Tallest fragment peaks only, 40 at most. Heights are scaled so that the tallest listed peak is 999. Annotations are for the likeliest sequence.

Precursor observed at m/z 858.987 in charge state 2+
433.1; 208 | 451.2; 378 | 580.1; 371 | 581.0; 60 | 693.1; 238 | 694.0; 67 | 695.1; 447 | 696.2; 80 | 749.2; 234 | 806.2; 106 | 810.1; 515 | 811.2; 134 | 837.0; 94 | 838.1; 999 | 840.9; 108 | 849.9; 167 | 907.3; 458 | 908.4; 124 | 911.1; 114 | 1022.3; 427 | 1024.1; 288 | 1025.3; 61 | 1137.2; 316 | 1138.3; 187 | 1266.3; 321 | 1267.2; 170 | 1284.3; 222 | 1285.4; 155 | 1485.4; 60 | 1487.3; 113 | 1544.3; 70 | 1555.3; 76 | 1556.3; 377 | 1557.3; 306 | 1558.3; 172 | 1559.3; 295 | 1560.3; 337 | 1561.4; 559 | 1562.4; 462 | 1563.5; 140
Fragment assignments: 451.2 -> y1 | 693.1 -> y3 | 806.2 -> y4 | 907.3 -> y5 | 1022.3 -> y6 | 1284.3 -> y8 | 695.1 -> b3 | 810.1 -> b4 | 911.1 -> b5 | 1024.1 -> b6 | 1266.3 -> b8 | 433.1 -> b1 or y1-H2O | 580.1 -> y2 or b2 | 1137.2 -> y7 or b7 | 849.9 -> prec-H2O++ | 694.0 -> y3 isotope | 696.2 -> b3 isotope | 811.2 -> b4 isotope | 908.4 -> y5 isotope | 1025.3 -> b6 isotope | 1267.2 -> b8 isotope | 1285.4 -> y8 isotope
Likeliest peptide: [TMTpro]-QFDDTLLEK[TMTpro] - 99%
Share of listed intensity explained: 54%
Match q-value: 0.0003
Measured neutral mass: 1715.959 Da
Order taken from the database: F2-D3, L7-E8

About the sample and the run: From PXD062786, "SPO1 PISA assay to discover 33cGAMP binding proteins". The sample is from Bacillus phage SPO1. Infected lysate plus ligand (200 µM) heated 48–58 °C; soluble fraction reduced, alkylated, precipitated, trypsin/LysC digested, TMTpro 16-plex labelled, pooled, high-pH fractionated (6); Orbitrap Eclipse with FAIMS, 180-min nanoLC, SPS-MS3 quantification. Sample details: material: phage-infected cell lysate; extract: soluble protein after heat treatment (PISA); multiplexed conditions: buffer control, 3′3′-cGAMP 200 µM, 3′3′-cGG 200 µM; heat gradient 48–58 °C. Peptides were produced with trypsin as the protease. Acquisition details: instrument Orbitrap Eclipse, fragmentation CID. Fragment masses are of low resolution, good to about 0.5 m/z.